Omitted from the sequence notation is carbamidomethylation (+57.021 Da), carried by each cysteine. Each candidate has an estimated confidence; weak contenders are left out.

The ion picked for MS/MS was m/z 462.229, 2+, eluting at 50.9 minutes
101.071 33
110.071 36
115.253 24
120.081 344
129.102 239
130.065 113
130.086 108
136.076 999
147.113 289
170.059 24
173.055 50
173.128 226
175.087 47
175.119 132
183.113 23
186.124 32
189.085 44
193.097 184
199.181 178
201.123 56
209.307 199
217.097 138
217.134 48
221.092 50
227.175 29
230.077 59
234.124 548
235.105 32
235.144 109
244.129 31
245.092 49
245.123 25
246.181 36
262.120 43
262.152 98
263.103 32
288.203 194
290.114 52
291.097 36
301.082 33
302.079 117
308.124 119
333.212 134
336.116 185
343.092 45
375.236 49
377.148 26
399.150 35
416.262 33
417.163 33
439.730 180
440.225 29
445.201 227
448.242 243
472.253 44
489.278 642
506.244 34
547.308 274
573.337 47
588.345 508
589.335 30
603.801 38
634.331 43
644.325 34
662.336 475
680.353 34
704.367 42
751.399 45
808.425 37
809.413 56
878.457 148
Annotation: 147.113: y_1 +K, 246.181: y_2 +V, 333.212: y_3 +S, 448.242: y_4 +D, 547.308: y_5 +V, 662.336: y_6 +D, 809.413: y_7 +F, 262.120: b_2 +NF, 377.148: b_3 +D, 129.102: y_1-H2O, 130.086: y_1-NH3, 644.325: y_6-H2O, 245.092: b_2-NH3, 234.124: a_2, 417.163: internal DVDS, 120.081: imm(F)
Peptide: NFDVDSVK (99%)
Modified residues: none; Calculated mass: 922.4396 Da; Share of listed intensity explained: 33%; Protein: Quinone-dependent D-lactate dehydrogenase (dld, A0A3Q8CZ26); Organism: Liquorilactobacillus hordei; Measured neutral mass: 922.443 Da

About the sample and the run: Sample details: organism: Liquorilactobacillus hordei; strain: TMW 1.1822; material: whole culture cells; treatment: none (single culture); time: 10 hour; medium: water kefir medium. Cleavage enzyme: trypsin. Instrument used: Q Exactive HF. Fragmentation used: HCD.